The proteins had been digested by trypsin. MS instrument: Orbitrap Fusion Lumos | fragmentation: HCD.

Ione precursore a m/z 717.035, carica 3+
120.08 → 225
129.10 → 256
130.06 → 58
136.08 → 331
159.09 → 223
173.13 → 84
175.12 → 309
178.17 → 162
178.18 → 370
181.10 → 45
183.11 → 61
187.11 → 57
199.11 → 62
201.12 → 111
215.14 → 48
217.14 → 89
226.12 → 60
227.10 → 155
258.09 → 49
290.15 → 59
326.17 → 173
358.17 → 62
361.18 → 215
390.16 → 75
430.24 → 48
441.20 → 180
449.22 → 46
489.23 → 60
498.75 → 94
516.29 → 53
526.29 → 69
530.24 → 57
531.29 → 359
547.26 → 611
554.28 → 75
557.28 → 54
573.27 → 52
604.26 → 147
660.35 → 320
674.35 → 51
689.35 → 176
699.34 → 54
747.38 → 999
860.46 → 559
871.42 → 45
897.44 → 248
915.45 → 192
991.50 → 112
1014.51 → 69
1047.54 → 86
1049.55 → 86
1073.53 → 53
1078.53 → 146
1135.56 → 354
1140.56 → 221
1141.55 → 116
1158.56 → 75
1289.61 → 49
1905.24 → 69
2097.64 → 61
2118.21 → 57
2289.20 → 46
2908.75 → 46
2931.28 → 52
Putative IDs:
1. YPEVDLPTVGSMLSIWADR	90%
Modified residues: none | Elemental formula: C97H149N23O30S | Calculated mass: 2148.0561 Da | Explained intensity: 68% | Backbone bonds with an ion: 14 of 18 | Precursor neutral mass: 2148.083 Da
Ions assigned: 175.12: y1 | 290.15: y2 | 361.18: y3 | 181.10: y3 2+ | 547.26: y4 | 660.35: y5 | 747.38: y6 | 860.46: y7 | 991.50: y8 | 1078.53: y9 | 1135.56: y10 | 390.16: b3 | 489.23: b4 | 604.26: b5 | 915.45: b8 | 1014.51: b9 | 1158.56: b11 | 1289.61: b12 | 530.24: y4-NH3 | 699.34: b6-H2O | 897.44: b8-H2O | 1140.56: b11-H2O | 173.13: internal-TV-CO | 183.11: internal-TV-H2O | 199.11: internal-PT | 201.12: internal-TV | 227.10: internal-PE | 326.17: internal-PEV | 441.20: internal-PEVD | 554.28: internal-PEVDL | 573.27: internal-PTVGSM | 136.08: imm. Y | 159.09: imm. W